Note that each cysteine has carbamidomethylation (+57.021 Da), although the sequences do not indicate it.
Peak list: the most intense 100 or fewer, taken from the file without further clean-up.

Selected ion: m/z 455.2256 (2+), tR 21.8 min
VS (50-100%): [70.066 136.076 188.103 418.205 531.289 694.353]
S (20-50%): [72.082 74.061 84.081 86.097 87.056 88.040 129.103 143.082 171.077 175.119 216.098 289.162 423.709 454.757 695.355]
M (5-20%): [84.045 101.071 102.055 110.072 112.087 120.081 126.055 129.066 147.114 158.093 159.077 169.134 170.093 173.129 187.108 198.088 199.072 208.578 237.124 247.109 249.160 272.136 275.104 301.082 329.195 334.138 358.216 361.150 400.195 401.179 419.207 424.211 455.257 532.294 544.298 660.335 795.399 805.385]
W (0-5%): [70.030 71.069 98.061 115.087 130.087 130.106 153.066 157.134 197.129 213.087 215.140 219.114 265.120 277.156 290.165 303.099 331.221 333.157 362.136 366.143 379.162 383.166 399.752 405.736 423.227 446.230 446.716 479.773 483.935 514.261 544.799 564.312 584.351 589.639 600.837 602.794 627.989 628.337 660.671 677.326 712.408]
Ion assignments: {"175.119": "y1", "289.162": "y2", "418.205": "y3", "531.289": "y4", "694.353": "y5", "795.399": "y6", "216.098": "b2", "379.162": "b3", "158.093": "y1-NH3", "272.136": "y2-NH3", "400.195": "y3-H2O", "401.179": "y3-NH3", "514.261": "y4-NH3", "677.326": "y5-NH3", "198.088": "b2-H2O", "199.072": "b2-NH3", "361.150": "b3-H2O", "362.136": "b3-NH3", "87.056": "a1", "188.103": "a2", "446.716": "precursor-NH3²⁺", "237.124": "int TY-CO", "247.109": "int TY-H2O", "249.160": "int YL-CO", "265.120": "int TY", "277.156": "int YL", "74.061": "immonium T", "84.045": "immonium E-H2O", "86.097": "immonium L/I", "102.055": "immonium E", "112.087": "immonium R-NH3", "136.076": "immonium Y", "290.165": "y2 M+1", "419.207": "y3 M+1", "532.294": "y4 M+1", "695.355": "y5 M+1"}
Top hit: NTYLENR
Confidence in the match: 99%
Mods: none
Chemical formula: C38H60N12O14
Calculated monoisotopic mass: 908.4352 Da
Mass error: +1.6 ppm
Cleavages seen: 6 of 6
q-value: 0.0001
Residues whose order the peaks leave open: none

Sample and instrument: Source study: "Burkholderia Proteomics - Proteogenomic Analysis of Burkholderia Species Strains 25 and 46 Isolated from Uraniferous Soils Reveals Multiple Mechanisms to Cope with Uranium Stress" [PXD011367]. Organism(s): Burkholderia sp. H5.7(2011). The sample: strain: SRS-46; genome: SAMN08567954; material: cells; treatment: untreated (no uranium); dose: 0 µM uranium; time: 1 day; medium: 4 M medium with 0.04% yeast extract. Enzyme used for proteolysis: trypsin. Measurements were performed with Q Exactive as the instrument.